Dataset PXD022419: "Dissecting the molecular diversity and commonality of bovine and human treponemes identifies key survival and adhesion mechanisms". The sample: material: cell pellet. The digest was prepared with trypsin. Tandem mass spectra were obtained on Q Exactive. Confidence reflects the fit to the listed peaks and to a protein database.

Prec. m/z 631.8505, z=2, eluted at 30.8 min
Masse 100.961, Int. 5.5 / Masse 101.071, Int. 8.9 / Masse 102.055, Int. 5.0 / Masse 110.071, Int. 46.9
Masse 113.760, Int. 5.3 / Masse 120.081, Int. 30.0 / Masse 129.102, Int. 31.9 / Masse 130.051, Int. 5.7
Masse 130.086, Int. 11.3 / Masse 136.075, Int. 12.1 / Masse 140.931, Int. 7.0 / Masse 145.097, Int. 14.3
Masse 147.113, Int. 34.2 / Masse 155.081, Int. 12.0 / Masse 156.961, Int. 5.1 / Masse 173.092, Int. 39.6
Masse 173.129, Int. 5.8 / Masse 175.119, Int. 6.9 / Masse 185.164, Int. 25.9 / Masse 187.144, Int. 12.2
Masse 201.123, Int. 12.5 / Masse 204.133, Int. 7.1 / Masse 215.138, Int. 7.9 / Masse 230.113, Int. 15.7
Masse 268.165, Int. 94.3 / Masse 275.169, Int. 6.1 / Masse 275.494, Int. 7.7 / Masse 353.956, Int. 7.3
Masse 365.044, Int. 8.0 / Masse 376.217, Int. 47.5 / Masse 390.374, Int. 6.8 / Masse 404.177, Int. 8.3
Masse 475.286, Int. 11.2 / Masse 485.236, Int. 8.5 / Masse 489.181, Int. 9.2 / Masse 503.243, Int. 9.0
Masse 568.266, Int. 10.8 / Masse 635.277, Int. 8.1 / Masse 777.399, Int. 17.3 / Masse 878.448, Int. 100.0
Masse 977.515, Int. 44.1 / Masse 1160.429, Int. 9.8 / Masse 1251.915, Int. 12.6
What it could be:
1. ATLVTSNTVTQK: 80%
2. ATIVTSNTVTQK: 15%
The sequence fits with Ile and with Leu.
Observed mass: 1261.686 Da
Fragment matches for the first candidate: Q immonium at 101.07 | y1-H2O at 129.10 | y1-NH3 at 130.09 | a2 at 145.10 | y1 at 147.11 | b2-H2O at 155.08 | b2 at 173.09 | internal-VT-CO at 173.13 | internal-TL-CO at 187.14 | internal-VT at 201.12 | internal-TL at 215.14 | internal-TQ at 230.11 | b3-H2O at 268.17 | y2 at 275.17 | y3 at 376.22 | internal-TSNT at 404.18 | y4 at 475.29 | y7 at 777.40 | y8 at 878.45 | y9 at 977.52